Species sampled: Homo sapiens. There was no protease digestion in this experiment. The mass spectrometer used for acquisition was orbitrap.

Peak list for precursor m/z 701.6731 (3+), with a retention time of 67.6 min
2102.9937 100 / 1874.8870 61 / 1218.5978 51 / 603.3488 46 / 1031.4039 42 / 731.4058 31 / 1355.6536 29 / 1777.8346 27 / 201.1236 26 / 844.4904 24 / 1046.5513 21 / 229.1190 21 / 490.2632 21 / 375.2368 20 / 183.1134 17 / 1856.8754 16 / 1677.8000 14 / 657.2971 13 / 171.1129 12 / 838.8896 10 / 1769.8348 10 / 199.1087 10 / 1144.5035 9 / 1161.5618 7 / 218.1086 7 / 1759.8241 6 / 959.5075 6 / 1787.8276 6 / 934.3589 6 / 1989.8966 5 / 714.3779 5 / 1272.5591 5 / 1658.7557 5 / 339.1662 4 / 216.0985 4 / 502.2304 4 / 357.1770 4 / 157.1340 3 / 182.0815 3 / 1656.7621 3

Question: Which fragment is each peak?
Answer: PT-CO internal at 171.1129; PT internal at 199.1087; a2 at 201.1236; b2 at 229.1190; DLQ internal at 357.1770; y3 at 375.2368; y4 at 490.2632; y5 at 603.3488; PTGTYH internal at 657.2971; y6-NH3 at 714.3779; y6 at 731.4058; y15 2+ at 838.8896; y7 at 844.4904; y8 at 959.5075; y9 at 1046.5513; b11 at 1144.5035; y10 at 1161.5618; y11 at 1218.5978; y12 at 1355.6536; y15-H2O at 1658.7557; y16-H2O at 1759.8241; y16 at 1777.8346; y17-H2O at 1856.8754; y17 at 1874.8870; y18 at 1989.8966; precursor at 2102.9937

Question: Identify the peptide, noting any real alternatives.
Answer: IDPTGTYHGDSDLQLDRIS
Certainty: almost certain, 99%